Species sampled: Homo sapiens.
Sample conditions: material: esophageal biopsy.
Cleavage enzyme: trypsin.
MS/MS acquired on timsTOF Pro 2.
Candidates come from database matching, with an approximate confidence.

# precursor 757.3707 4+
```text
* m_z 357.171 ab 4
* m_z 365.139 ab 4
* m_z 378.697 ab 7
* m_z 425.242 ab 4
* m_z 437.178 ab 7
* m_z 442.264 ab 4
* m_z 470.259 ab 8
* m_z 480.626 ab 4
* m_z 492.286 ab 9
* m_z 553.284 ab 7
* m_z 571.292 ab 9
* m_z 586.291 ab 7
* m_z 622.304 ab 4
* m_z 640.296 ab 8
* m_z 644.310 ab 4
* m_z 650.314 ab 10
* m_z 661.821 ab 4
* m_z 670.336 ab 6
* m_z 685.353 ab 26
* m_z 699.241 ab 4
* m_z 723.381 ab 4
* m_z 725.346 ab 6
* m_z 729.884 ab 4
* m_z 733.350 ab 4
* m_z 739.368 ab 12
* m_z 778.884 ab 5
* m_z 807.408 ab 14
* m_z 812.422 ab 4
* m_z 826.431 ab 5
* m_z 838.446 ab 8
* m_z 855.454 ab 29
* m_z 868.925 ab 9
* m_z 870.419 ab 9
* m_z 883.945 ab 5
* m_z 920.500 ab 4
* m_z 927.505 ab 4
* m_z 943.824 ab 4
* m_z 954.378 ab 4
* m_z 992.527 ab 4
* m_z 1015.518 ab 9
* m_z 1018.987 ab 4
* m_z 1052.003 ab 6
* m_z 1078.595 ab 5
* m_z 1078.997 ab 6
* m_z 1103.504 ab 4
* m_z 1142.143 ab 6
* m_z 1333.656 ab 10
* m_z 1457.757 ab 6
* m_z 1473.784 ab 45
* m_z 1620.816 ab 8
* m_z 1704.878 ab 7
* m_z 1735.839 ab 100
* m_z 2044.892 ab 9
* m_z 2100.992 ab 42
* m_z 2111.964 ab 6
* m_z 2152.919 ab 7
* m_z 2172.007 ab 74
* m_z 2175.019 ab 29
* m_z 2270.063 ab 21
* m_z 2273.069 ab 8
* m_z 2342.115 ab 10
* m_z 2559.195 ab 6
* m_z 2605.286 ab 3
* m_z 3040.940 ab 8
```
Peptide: not identified
Precursor neutral mass: 3025.454 Da